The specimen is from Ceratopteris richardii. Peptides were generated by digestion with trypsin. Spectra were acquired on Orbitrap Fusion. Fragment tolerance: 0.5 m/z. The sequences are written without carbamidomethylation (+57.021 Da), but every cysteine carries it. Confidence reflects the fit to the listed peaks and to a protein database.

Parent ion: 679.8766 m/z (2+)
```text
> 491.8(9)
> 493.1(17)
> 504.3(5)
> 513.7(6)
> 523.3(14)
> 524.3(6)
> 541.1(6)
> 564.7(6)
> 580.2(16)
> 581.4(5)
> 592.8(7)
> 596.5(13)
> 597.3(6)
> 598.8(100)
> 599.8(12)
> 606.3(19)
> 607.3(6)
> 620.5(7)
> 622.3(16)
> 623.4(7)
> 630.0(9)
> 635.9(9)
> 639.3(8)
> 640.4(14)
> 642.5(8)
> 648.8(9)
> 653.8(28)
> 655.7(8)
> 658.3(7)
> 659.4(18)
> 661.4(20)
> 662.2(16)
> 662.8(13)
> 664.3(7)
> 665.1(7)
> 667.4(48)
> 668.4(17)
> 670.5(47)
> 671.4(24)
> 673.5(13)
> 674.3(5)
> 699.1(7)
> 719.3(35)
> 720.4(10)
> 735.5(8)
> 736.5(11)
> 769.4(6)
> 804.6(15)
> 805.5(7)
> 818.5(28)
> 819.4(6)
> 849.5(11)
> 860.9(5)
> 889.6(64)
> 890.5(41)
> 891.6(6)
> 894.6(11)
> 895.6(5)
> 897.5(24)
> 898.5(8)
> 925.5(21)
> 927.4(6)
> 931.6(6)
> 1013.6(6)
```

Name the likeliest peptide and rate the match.
  ELANLVLIM[+15.9949]GNR [firm, 99%]

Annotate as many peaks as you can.
493.1 [y4+], 606.3 [y5+ +I], 719.3 [y6+ +L], 818.5 [y7+ +V], 931.6 [y8+ +L], 640.4 [b6+], 1013.6 [b9+ +LIM[+15.9949]], 622.3 [b6-H2O+], 735.5 [b7-H2O+], 736.5 [b7-NH3+], 849.5 [b8-NH3+], 523.3 [b5-H2O+ or y9++], 670.5 [prec-H2O++], 607.3 [y5+ iso1], 720.4 [y6+ iso1], 819.4 [y7+ iso1]

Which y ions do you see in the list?
y4, y5, y6, y7 and y8.